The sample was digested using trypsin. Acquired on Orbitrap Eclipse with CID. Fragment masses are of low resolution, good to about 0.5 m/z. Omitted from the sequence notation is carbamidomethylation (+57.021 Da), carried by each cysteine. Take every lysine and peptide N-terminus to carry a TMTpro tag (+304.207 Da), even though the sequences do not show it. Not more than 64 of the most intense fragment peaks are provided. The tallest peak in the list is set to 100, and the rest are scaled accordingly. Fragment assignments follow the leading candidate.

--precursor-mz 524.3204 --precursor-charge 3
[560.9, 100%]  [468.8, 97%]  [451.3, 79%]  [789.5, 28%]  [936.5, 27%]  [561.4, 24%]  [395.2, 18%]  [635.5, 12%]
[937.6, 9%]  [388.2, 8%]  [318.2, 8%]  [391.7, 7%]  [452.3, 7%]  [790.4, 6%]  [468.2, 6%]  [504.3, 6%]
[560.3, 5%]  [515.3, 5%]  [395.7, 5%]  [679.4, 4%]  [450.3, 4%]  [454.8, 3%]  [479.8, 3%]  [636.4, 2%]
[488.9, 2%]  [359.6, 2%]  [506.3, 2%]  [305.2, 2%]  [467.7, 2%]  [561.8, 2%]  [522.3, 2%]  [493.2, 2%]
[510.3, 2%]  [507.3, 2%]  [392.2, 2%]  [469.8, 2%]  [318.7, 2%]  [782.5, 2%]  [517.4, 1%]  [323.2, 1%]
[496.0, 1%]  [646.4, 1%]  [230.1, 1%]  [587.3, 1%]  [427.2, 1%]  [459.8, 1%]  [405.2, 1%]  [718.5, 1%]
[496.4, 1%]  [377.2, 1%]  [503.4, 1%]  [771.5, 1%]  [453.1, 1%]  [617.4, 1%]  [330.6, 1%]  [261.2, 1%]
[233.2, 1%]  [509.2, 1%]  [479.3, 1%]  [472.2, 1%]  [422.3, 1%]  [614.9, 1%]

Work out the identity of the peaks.
y3^2 318.2; y4^2 391.7; b5^2 395.2; y1 451.3; y1 13C 452.3; b6^2 468.8; y2-H2O 504.3; b8^2 560.9; y3 635.5; y3 13C 636.4; b5 789.5; b5 13C 790.4; b6 936.5; b6 13C 937.6

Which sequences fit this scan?
LGNEAFLAK (prob. 99%)